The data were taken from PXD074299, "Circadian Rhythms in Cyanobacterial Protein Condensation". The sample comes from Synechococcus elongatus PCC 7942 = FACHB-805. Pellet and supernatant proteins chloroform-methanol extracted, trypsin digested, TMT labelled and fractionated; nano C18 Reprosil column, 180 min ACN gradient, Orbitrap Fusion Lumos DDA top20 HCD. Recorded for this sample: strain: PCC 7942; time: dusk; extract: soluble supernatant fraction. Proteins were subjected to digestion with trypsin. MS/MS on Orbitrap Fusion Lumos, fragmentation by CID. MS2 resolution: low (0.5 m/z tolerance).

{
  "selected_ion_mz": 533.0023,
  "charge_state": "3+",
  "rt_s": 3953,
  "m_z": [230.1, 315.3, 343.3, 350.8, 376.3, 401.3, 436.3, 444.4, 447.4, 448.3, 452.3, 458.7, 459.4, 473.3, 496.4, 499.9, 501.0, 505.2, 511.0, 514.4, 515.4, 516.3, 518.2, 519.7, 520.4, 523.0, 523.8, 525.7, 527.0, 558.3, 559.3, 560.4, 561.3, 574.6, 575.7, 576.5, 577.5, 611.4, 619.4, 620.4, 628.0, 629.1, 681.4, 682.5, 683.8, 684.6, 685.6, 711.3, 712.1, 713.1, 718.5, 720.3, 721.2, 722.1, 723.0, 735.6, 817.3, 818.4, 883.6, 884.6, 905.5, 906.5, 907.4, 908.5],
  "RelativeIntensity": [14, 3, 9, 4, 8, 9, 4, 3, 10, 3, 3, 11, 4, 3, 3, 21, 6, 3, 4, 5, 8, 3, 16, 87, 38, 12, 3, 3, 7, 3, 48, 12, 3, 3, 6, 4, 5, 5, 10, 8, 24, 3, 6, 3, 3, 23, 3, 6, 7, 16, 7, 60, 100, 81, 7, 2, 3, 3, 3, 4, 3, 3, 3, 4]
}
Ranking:
- (tmt)-LTDK(tmt)FSAK(tmt) (near certain)
Modified residues: a TMT 6/10/11-plex tag on the N-terminus, a TMT 6/10/11-plex tag on K4 and a TMT 6/10/11-plex tag on K8
Molecular formula: C65[13C]12H128N13[15N]3O19
Theoretical neutral mass: 1595.9855 Da
Explained intensity: 30%
Backbone bonds with an ion: 6 of 7
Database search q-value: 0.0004
Source protein: Ribosome-recycling factor (frr, Q31QY0)
Species: Synechococcus elongatus
Residues the ladder does not order: F5-S6
Annotated peaks:
519.7 y5++
559.3 b3
628.0 y7++
560.4 b3 isotope
458.7 b4++
447.4 y2
343.3 b1
376.3 y1
681.4 y4
577.5 y6++
611.4 b7++
315.3 a1
444.4 b2
682.5 y4 isotope
448.3 y2 isotope